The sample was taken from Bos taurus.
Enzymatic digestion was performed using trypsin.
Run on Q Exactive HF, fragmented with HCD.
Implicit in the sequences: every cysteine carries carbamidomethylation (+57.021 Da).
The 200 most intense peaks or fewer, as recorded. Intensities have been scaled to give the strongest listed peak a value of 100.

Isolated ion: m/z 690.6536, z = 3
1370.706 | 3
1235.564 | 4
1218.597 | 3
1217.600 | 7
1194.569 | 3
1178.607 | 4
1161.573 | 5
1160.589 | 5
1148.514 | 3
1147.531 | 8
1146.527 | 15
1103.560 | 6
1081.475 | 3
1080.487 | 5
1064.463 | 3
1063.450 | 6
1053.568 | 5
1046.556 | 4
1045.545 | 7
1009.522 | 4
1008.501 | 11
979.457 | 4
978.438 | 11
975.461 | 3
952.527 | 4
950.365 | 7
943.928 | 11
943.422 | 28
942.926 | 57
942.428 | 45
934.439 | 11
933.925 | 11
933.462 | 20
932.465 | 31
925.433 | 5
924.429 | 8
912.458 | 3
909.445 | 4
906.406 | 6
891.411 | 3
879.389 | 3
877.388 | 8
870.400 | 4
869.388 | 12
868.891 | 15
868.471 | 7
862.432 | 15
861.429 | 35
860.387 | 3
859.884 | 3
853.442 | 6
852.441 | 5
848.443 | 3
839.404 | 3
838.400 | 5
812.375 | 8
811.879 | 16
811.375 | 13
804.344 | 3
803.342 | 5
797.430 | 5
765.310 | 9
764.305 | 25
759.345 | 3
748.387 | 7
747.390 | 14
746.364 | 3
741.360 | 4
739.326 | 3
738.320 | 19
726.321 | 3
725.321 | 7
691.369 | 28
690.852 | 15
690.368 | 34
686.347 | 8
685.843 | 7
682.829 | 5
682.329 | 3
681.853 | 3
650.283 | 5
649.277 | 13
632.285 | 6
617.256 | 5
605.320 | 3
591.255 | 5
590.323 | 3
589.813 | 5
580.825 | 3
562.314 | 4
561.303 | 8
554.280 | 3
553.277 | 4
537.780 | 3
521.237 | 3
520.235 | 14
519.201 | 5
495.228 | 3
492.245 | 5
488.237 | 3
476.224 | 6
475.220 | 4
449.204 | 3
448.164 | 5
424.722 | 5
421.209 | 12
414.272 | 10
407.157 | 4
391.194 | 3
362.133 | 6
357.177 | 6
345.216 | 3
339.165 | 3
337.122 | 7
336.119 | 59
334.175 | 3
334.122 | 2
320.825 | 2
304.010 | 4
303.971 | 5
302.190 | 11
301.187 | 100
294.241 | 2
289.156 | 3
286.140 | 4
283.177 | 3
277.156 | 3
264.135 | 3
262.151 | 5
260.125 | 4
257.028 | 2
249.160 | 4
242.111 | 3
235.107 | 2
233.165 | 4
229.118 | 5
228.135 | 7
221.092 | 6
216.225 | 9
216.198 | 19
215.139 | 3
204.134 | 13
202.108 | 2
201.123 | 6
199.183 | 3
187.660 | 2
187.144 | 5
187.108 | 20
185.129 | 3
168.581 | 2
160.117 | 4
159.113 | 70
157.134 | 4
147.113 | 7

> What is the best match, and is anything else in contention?
SVFDGRFDPATLDEEESR [almost certain, 99%]

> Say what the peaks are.
159.113 a2+ | 160.117 a2+ iso1 | 187.108 b2+ | 262.151 y2+ | 334.175 b3+ | 391.194 y3+ | 421.209 a4+ | 449.204 b4+ | 476.224 internal-FDGR | 520.235 y4+ | 521.237 y4+ iso1 | 649.277 y5+ | 650.283 y5+ iso1 | 764.305 y6+ | 765.310 y6+ iso1 | 811.375 y14++ | 811.879 y14++ iso1 | 812.375 y14++ iso2 | 859.884 y15-H2O++ | 860.387 y15-H2O++ iso1 | 868.891 y15++ | 869.388 y15++ iso1 | 877.388 y7+ | 906.406 b8-H2O+ | 924.429 b8+ | 925.433 b8+ iso1 | 942.428 y16++ | 942.926 y16++ iso1 | 943.422 y16++ iso2 | 943.928 y16++ iso3 | 978.438 y8+ | 1146.527 y10+ | 1147.531 y10+ iso1
Likely co-fragmented peptide: YGDLANWM[Oxidation]IPGK, charge 2, m/z 690.83; its peaks: 147.113 y1+ | 204.134 y2+ | 221.092 b2+ | 301.187 y3+ | 336.119 b3+ | 414.272 y4+ | 561.303 y5+ | 747.390 y6+ | 861.429 y7+ | 932.465 y8+ | 1045.545 y9+ | 1080.487 b9+ | 1217.600 y11+